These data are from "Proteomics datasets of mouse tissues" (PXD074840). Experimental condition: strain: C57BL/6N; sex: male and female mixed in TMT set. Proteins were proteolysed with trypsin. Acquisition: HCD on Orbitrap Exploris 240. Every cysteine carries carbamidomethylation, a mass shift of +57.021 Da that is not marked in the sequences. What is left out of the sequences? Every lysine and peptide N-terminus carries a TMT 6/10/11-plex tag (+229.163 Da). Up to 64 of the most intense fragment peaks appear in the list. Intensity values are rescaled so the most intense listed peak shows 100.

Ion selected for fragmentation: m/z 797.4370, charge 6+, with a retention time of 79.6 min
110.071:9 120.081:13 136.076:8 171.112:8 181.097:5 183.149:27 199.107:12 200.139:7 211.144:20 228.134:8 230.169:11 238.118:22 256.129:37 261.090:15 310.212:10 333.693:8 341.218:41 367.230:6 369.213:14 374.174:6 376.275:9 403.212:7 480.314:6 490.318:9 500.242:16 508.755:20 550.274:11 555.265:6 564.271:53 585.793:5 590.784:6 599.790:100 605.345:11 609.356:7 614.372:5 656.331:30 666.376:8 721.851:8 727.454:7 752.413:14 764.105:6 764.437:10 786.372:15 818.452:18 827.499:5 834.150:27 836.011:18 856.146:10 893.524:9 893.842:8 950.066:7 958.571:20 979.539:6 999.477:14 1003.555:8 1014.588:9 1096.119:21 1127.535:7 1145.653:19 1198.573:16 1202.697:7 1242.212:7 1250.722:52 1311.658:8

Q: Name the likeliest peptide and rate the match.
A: {"HLEGMSDQAIMELNLPTGIPIVYELDQNLKPTKPMR": "99%"}

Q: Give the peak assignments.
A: 403.212 y3; 958.571 y6; 836.011 y10(2+); 893.524 y11(2+); 950.066 y12(2+); 1014.588 y13(2+); 1096.119 y14(2+); 1145.653 y15(2+); 764.105 y15(3+); 1250.722 y17(2+); 834.150 y17(3+); 367.230 b1; 480.314 b2; 609.356 b3; 666.376 b4; 333.693 b4(2+); 999.477 b7; 500.242 b7(2+); 1127.535 b8; 564.271 b8(2+); 1198.573 b9; 599.790 b9(2+); 1311.658 b10; 656.331 b10(2+); 721.851 b11(2+); 786.372 b12(2+); 827.499 y10-NH3(2+); 1242.212 y17-NH3(2+); 555.265 b8-H2O(2+); 590.784 b9-H2O(2+); 171.112 GI internal; 181.097 PT-H2O internal; 183.149 LP-CO internal; 199.107 PT internal; 200.139 LN-CO internal; 211.144 LP internal; 228.134 LN internal; 238.118 PTG-H2O internal; 256.129 PTG internal; 261.090 ME internal; 310.212 PIV internal; 341.218 LNL internal; 369.213 LPTG internal; 374.174 IME internal; 110.071 imm(H); 136.076 imm(Y); 230.169 tag ion; 764.437 y15(3+) iso1